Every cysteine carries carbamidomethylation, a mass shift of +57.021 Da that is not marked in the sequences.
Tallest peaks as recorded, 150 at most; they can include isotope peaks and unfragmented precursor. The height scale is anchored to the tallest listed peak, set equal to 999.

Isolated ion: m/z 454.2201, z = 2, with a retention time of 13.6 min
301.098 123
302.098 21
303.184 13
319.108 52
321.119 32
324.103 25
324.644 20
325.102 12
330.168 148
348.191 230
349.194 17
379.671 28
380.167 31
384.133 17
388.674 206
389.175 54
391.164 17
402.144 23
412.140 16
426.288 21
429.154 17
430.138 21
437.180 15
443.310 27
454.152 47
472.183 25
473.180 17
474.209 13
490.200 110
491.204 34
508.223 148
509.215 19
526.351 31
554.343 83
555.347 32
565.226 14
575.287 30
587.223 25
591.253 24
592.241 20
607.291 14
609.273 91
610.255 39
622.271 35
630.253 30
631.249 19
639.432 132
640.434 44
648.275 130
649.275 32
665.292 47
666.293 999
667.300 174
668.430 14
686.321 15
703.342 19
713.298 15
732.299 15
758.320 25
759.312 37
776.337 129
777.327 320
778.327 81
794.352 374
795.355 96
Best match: LCYTAGGR[Label:13C(6)15N(4)]
Match probability: 0.65
Next best: n/a
Observed mass: 906.426 Da
Peak assignments: 324.103 -> internal CY, 388.674 -> y7-18^2, 389.175 -> y7-18^2+i, 437.180 -> b3, 591.253 -> b5-18, 609.273 -> b5, 648.275 -> b6-18, 649.275 -> b6-18+i, 666.293 -> b6, 667.300 -> b6+i, 776.337 -> y7-18, 777.327 -> y7-17, 778.327 -> y7-17+i, 794.352 -> y7, 795.355 -> y7+i

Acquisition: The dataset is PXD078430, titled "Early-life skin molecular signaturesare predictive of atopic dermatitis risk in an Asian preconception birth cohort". The material is from Homo sapiens. Sample conditions: material: skin tape strip (antecubital fossa); time: month 3. Digestion of the proteins employed trypsin. Measured on Orbitrap Eclipse (HCD).